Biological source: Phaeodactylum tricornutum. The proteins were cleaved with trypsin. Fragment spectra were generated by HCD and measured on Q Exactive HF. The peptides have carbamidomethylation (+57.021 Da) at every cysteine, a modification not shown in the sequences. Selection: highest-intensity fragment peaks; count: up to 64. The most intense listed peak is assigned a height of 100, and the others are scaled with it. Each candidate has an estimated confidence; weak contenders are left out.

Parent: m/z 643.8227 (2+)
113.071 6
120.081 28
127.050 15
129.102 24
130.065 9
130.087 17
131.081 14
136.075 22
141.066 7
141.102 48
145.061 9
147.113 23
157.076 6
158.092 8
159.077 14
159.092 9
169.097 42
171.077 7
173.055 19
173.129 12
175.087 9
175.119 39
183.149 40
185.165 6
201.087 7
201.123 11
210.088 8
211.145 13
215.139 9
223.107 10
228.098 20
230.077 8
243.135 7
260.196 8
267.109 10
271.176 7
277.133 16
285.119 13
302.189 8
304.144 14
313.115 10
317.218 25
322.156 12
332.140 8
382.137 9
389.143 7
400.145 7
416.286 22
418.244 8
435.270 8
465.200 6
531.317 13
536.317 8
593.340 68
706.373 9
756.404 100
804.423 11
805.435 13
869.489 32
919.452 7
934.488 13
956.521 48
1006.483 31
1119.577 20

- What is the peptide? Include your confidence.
  GDGTSLYGTFIR
Est. probability: 99%
Could also be: nothing close

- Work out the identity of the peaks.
  y(6) (756.404); y(5) (593.340); y(8) (956.521); y(1) (175.119); y(7) (869.489); immonium F (120.081); immonium Y (136.075); b(2) (173.055); b(4)-H2O (313.115); a(2) (145.061); y(3)-NH3 (418.244); b(3) (230.077); y(4) (536.317); y(3) (435.270); y(1)-NH3 (158.092); b(5)-H2O (400.145); y(2)-NH3 (271.176)

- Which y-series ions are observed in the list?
  y1, y3, y4, y5, y6, y7 and y8.

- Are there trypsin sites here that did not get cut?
  There are none.